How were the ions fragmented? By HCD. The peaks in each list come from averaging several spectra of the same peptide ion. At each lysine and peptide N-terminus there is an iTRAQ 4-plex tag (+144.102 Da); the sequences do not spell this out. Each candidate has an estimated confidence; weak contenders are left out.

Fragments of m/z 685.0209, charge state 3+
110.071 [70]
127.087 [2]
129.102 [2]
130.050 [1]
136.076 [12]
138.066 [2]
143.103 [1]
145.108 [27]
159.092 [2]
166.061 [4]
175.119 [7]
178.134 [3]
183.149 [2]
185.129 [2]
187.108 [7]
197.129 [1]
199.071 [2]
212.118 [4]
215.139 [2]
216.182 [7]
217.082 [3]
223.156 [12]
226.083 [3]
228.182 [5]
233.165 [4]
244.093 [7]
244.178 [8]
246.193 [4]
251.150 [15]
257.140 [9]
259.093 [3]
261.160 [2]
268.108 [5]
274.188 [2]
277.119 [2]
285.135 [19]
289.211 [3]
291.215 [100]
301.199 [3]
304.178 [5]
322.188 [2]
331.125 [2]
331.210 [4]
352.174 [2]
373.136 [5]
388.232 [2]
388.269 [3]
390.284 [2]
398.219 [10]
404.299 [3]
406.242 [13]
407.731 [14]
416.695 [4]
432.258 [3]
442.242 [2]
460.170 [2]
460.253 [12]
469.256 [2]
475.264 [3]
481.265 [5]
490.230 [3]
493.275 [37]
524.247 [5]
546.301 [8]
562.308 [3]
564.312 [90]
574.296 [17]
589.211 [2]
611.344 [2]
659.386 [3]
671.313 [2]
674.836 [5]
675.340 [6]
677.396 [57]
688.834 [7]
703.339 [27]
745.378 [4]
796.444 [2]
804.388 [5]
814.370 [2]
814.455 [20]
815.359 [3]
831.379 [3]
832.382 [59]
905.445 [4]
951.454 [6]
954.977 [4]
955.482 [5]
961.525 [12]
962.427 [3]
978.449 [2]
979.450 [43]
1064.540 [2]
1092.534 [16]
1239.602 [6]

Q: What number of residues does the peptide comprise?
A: 15 residues long.

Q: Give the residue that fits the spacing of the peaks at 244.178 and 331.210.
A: A residue mass of 87.032, that of serine (S), matches the observed gap of 87.032.

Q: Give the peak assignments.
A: {"y1 +K": 291.215, "y2 +D": 406.242, "y3 +S": 493.275, "y4 +A": 564.312, "y5 +L": 677.396, "y6 +H": 814.455, "y6(2+)": 407.731, "y7 +F": 961.525, "y7(2+)": 481.265, "y9(2+) +FI": 611.344, "y14(2+)": 905.445, "b1 +V": 244.178, "b2 +S": 331.210, "b3 +E": 460.253, "b4 +N": 574.296, "b5 +E": 703.339, "b6 +E": 832.382, "b7 +F": 979.450, "b8 +I": 1092.534, "b9 +F": 1239.602, "b10(2+) +H": 688.834, "b11(2+) +L": 745.378, "y1-NH3": 274.188, "y2-H2O": 388.232, "y3-H2O": 475.264, "y4-H2O": 546.301, "y5-H2O": 659.386, "y6-H2O": 796.444, "b3-H2O": 442.242, "b6-H2O": 814.370, "b6-NH3": 815.359, "b7-NH3": 962.427, "a1": 216.182, "a3": 432.258, "a5": 675.340, "a6": 804.388, "a7": 951.454, "a8": 1064.540, "internal LA": 185.129, "internal SE-H2O": 199.071, "internal SE": 217.082, "internal HL-CO": 223.156, "internal EN-H2O": 226.083, "internal FI-CO": 233.165, "internal EN": 244.093, "internal HL": 251.150, "internal FH-CO": 257.140, "internal EE": 259.093, "internal FI": 261.160, "internal EF": 277.119, "internal FH": 285.135, "internal HLA": 322.188, "internal SEN": 331.125, "internal ENE": 373.136, "internal IFH": 398.219, "internal SENE": 460.170, "internal FHLA": 469.256, "imm(H)": 110.071, "cleaved tag": 145.108}

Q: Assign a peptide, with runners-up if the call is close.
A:
* VSENEEFIFHLASDK (99%)

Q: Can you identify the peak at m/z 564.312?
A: You are looking at y4 at m/z 564.312, which corresponds to the last 4 residues (ASDK), charge 1+.

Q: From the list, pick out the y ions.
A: y1, y2, y3, y4, y5, y6, y7, y9 and y14.

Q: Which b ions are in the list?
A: b1, b2, b3, b4, b5, b6, b7, b8, b9, b10 and b11.